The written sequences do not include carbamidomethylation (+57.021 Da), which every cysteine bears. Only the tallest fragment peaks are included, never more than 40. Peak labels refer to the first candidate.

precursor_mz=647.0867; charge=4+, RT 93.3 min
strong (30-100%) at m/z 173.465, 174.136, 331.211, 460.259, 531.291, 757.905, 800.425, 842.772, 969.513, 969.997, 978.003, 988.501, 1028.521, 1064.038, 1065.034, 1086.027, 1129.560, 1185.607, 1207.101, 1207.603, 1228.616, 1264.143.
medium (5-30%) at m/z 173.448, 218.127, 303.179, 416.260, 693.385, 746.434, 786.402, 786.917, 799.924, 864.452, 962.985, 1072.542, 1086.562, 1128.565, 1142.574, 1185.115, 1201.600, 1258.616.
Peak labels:
| m/z | ion |
|---|---|
| 218.127 | z2 +SK |
| 331.211 | z3 +L |
| 460.259 | z4 +E |
| 1072.542 | z11 |
| 1201.600 | z12 +E |
| 1258.616 | z13 +G |
| 799.924 | z16^2 +RLA |
| 864.452 | z17^2 +E |
| 978.003 | z19^2 +LN |
| 1086.027 | z21^2 +DT |
| 1142.574 | z22^2 +I |
| 1207.101 | z23^2 +E |
| 174.136 | c1 +R |
| 303.179 | c2 +E |
| 416.260 | c3 +I |
| 531.291 | c4 +D |
| 988.501 | c8 |
| 693.385 | c12^2 |
| 757.905 | c13^2 +E |
| 786.402 | c14^2 +G |
| 1028.521 | c19^2 |
| 1064.038 | c20^2 +A |
| 1128.565 | c21^2 +E |
| 1185.115 | c22^2 +L |
| 1228.616 | c23^2 +S |
| 800.425 | z16^2 isotope |
| 1185.607 | c22^2 isotope |
| 1207.603 | z23^2 isotope |
Best match: REIDTLNERLAGEGQAIDGAELSK - 99%
PTMs: none
Chemical formula: C107H181N33O41
Calculated mass: 2584.3093 Da
Precursor mass error: +3.3 ppm
Intensity explained: 72%
Cleavages seen: 16 of 23
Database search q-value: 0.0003
Protein's organism: Mus musculus
Measured neutral mass: 2584.318 Da
Residues whose order the peaks leave open: L6-N7, R9-A11, Q15-G19

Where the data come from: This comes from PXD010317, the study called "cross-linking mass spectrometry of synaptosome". Sample organism: Mus musculus. The proteins were cleaved with trypsin. Spectra from LTQ Orbitrap Elite, fragmentation method ETD.